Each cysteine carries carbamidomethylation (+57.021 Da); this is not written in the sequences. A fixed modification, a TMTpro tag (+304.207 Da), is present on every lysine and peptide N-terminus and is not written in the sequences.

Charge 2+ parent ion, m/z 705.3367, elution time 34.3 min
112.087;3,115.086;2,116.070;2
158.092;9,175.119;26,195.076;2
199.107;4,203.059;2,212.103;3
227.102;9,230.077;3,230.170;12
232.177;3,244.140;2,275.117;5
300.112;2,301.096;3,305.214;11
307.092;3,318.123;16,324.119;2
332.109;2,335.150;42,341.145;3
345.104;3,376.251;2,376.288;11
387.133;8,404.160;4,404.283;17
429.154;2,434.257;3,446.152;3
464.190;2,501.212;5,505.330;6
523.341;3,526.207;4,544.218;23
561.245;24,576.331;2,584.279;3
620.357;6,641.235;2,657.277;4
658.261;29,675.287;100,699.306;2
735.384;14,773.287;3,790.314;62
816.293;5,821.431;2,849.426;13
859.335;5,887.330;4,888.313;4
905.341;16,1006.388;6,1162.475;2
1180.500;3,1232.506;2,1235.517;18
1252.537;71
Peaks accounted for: 112.087: imm R-NH3; 158.092: y1-NH3; 175.119: y1; 199.107: internal-PE-CO; 212.103: internal-NP; 227.102: internal-PE; 230.077: internal-DN; 305.214: intact tag; 318.123: y2-NH3; 332.109: internal-TN[Deamidated]D; 335.150: y2; 341.145: internal-NPE; 345.104: internal-N[Deamidated]DN; 376.288: a1; 387.133: internal-PEC; 404.283: b1; 446.152: internal-TN[Deamidated]DN; 464.190: y3; 505.330: b2; 544.218: y4-NH3; 561.245: y4; 620.357: b3; 657.277: y5-H2O; 658.261: y5-NH3; 675.287: y5; 735.384: b4; 773.287: y6-NH3; 790.314: y6; 821.431: a5; 849.426: b5; 887.330: y7-H2O; 888.313: y7-NH3; 905.341: y7; 1006.388: y8
Rank 1: VTN[Deamidated]DNPECR
ID confidence: 99%
Modifications: deamidation on N3
Theoretical neutral mass: 1408.6577 Da
Mass error: +0.8 ppm
Bonds covered: 8 of 8
Source protein: CCN family member 1 (Ccn1, P18406)
Location: 249-257
Order not shown by the fragments: none

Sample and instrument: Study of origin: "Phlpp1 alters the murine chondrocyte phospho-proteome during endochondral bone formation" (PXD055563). The biological source of the sample is Mus musculus. Sample details: material: chondrocytes; extract: total protein (unenriched); fraction: 08. The peptides come from proteins digested with trypsin. Recorded on Orbitrap Fusion Lumos.